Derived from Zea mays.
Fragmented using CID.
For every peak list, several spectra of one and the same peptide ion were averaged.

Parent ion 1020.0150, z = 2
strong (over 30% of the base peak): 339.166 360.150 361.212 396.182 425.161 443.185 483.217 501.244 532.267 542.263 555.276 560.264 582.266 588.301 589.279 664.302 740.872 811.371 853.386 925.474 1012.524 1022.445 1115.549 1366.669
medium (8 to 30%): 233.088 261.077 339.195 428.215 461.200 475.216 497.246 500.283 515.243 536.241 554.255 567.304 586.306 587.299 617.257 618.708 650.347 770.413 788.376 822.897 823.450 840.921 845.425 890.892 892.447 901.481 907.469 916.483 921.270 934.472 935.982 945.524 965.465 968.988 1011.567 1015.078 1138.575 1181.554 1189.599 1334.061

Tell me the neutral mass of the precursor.
In daltons, 2038.015, from (m/z − 1.00728) × 2.

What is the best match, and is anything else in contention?
1) EMVTVLDLDVLFYPC(cam)PK (prob. 0.99)

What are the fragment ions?
664.302,y5
542.263,b5-H2O
811.371,y6
1115.549,b10
443.185,b4-H2O
1366.669,y11
360.150,b3
532.267,a5
501.244,y4
560.264,b5
461.200,b4
233.088,a2
788.376,b7

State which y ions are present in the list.
y4, y5, y6 and y11.

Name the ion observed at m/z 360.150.
Ion b3 is the peak at m/z 360.150: the first 3 residues (EMV), charge 1+.